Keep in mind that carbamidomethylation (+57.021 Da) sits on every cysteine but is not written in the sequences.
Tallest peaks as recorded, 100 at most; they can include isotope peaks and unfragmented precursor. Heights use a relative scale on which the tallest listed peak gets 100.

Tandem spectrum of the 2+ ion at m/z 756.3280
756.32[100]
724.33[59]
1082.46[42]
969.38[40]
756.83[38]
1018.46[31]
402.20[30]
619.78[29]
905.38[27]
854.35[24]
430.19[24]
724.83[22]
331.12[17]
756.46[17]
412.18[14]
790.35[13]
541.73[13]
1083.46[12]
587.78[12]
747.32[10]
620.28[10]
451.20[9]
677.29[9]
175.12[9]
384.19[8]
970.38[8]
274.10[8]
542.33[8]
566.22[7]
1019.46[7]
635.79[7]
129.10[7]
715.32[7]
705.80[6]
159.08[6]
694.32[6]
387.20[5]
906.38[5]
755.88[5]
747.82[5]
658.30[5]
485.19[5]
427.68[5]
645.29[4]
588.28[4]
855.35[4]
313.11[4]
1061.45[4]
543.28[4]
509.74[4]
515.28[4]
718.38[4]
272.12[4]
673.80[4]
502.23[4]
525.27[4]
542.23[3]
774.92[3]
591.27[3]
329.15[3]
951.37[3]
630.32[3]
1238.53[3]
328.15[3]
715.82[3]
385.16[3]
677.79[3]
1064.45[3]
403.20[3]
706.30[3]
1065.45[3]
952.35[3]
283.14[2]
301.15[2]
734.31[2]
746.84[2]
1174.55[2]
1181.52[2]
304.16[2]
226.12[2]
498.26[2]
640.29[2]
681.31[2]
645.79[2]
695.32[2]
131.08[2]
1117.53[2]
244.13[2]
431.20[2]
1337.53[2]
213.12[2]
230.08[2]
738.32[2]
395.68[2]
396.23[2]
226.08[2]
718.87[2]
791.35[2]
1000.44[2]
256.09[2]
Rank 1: TGDGVIDCKDM[Oxidation]ER
ID confidence: 99%
Next best: nothing close
Mods: oxidation on M11; Calculated monoisotopic mass: 1510.6392 Da; Error: +1.5 ppm; Neutral mass: 1510.641 Da; Residues whose order the peaks leave open: none
Peak annotations: 131.08 -> a2 | 159.08 -> b2 | 175.12 -> y1 | 230.08 -> int. GDG | 244.13 -> int. KD | 256.09 -> b3-H2O | 272.12 -> int. DGV | 274.10 -> b3 | 304.16 -> y2 | 313.11 -> b4-H2O | 329.15 -> int. GDGV | 331.12 -> b4 | 387.20 -> y3-CH4SO | 395.68 -> y6-CH4SO 2+ | 402.20 -> a5 | 403.20 -> a5 13C | 412.18 -> b5-H2O | 427.68 -> y6 2+ | 430.19 -> b5 | 431.20 -> b5 13C | 451.20 -> y3 | 485.19 -> y7 2+ | 502.23 -> y4-CH4SO | 509.74 -> y8-CH4SO 2+ | 515.28 -> a6 | 525.27 -> b6-H2O | 541.73 -> y8 2+ | 542.23 -> y8 2+ 13C | 543.28 -> b6 | 566.22 -> y4 | 587.78 -> y10-CH4SO 2+ | 588.28 -> y10-CH4SO 2+ 13C | 591.27 -> y9 2+ | 619.78 -> y10 2+ | 620.28 -> y10 2+ 13C | 630.32 -> y5-CH4SO | 640.29 -> b7-H2O | 645.29 -> y11-CH4SO 2+ | 645.79 -> y11-CH4SO 2+ 13C | 658.30 -> b7 | 673.80 -> y12-CH4SO 2+ | 677.29 -> y11 2+ | 677.79 -> y11 2+ 13C | 694.32 -> y5 | 695.32 -> y5 13C | 705.80 -> y12 2+ | 706.30 -> y12 2+ 13C | 724.33 -> prec-CH4SO 2+ | 724.83 -> prec-CH4SO 2+ 13C | 747.32 -> prec-H2O 2+ | 747.82 -> prec-H2O 2+ 13C | 756.32 -> prec 2+ | 756.83 -> prec 2+ 13C | 790.35 -> y6-CH4SO | 791.35 -> y6-CH4SO 13C | 854.35 -> y6 | 855.35 -> y6 13C | 905.38 -> y7-CH4SO | 906.38 -> y7-CH4SO 13C | 951.37 -> y7-H2O | 952.35 -> y7-NH3 | 969.38 -> y7 | 970.38 -> y7 13C | 1018.46 -> y8-CH4SO | 1019.46 -> y8-CH4SO 13C | 1061.45 -> b10 | 1064.45 -> y8-H2O | 1065.45 -> y8-H2O 13C | 1082.46 -> y8 | 1083.46 -> y8 13C | 1117.53 -> y9-CH4SO | 1174.55 -> y10-CH4SO | 1181.52 -> y9 | 1337.53 -> b12

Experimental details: Cleavage enzyme: trypsin. Fragmentation: HCD.